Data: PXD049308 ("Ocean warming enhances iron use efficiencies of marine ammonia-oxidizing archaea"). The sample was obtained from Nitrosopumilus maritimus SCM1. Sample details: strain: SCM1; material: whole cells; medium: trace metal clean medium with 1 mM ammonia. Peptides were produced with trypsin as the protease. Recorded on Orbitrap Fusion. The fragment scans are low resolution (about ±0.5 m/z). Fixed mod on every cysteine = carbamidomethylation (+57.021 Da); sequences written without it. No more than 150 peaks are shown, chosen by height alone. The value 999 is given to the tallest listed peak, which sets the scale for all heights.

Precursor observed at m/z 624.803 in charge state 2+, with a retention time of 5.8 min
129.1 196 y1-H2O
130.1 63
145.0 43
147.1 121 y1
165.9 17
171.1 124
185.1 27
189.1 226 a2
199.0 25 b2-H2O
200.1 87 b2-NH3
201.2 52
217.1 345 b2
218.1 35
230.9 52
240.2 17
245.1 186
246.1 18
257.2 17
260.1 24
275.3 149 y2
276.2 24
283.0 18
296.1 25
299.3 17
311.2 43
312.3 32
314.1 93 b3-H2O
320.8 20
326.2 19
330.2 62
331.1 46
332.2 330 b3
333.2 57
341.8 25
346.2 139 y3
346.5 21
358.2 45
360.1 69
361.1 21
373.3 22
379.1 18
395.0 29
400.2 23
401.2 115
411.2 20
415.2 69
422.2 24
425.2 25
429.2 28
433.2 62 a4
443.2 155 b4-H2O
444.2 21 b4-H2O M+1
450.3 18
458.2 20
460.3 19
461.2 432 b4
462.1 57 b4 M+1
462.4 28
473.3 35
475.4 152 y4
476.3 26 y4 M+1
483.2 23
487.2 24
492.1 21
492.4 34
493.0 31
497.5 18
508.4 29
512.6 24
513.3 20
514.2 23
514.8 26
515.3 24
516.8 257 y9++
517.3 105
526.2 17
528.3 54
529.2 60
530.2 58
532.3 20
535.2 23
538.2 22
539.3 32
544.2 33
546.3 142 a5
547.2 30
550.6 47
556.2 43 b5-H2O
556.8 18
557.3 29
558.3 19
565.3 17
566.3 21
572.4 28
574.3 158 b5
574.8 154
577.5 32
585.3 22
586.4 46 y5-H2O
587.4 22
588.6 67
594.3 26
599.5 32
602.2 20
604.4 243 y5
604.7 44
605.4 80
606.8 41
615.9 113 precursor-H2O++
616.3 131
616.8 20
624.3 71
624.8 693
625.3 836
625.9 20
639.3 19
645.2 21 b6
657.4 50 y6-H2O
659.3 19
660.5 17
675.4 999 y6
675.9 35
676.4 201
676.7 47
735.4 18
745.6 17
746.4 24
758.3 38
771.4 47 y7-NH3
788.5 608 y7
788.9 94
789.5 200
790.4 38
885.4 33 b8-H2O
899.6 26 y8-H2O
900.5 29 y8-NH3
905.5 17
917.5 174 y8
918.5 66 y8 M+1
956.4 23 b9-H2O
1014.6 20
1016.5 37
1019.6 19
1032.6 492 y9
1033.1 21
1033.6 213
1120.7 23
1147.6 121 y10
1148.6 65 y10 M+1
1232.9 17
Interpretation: TDDEIAEEAKK
Probability correct: 0.99
Mods: none
Elemental formula: C51H85N13O23
Explained intensity: 51%
Bond coverage: 10 of 10
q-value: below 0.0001
Species: Nitrosopumilus maritimus
Neutral mass: 1247.591 Da